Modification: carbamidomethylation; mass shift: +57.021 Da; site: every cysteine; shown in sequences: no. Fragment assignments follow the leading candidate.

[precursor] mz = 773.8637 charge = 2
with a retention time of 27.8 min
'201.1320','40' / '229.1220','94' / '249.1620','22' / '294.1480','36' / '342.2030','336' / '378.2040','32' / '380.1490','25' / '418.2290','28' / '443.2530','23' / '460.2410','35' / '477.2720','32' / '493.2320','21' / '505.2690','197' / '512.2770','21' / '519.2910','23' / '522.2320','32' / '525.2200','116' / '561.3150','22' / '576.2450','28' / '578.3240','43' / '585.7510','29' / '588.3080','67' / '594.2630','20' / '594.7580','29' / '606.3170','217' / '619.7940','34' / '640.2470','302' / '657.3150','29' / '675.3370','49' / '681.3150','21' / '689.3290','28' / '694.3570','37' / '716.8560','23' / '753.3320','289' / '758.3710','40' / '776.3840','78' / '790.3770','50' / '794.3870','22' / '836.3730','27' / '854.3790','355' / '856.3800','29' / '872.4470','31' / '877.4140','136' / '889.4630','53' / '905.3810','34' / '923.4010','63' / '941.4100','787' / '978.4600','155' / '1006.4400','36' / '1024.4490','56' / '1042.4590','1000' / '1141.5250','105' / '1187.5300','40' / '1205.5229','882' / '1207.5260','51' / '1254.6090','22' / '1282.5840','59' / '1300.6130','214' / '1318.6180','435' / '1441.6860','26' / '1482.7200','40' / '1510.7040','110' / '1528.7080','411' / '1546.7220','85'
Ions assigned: 229.1220 b2, 294.1480 y2, 342.2030 b3, 378.2040 internal LYT, 477.2720 a4, 505.2690 b4, 525.2200 y4, 576.2450 y5-CH4SO, 578.3240 a5, 588.3080 b5-H2O, 594.2630 y10-H2O 2+, 594.7580 y10-NH3 2+, 606.3170 b5, 640.2470 y5, 675.3370 b6-H2O, 689.3290 y6-CH4SO, 753.3320 y6, 776.3840 b7-H2O, 790.3770 y7-CH4SO, 836.3730 y7-H2O, 854.3790 y7, 877.4140 y8-CH4SO, 889.4630 b8-H2O, 923.4010 y8-H2O, 941.4100 y8, 978.4600 y9-CH4SO, 1024.4490 y9-H2O, 1042.4590 y9, 1141.5250 y10-CH4SO, 1205.5229 y10, 1254.6090 y11-CH4SO, 1318.6180 y11, 1546.7220 p
Sequences that fit:
1. DILYTSTLDCAM[Oxidation]K (prob. 99%)
PTMs: oxidation on M12; Precursor error: +4.8 ppm; Matched intensity: 79%; Protein match: ADP/ATP translocase (AM587_10010352, W2IDF1); Protein positions: 259-271; Organism: Phytophthora nicotianae; Neutral mass: 1545.713 Da; Residues the ladder does not order: D1-I2, C10-A11, M12-K13

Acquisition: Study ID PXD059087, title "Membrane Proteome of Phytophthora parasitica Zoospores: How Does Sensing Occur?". Material from Phytophthora nicotianae was analysed. Conditions of this sample: material: zoospore flagella membrane fraction; time: zoospore stage; medium: V8 liquid medium, then 2% water agar for 7 days, zoospores released in water; extract: membrane-enriched (Mem-PER), SDS-PAGE gel band in-gel tryptic digest. Protein digestion was performed with trypsin. Spectrometer: timsTOF Pro.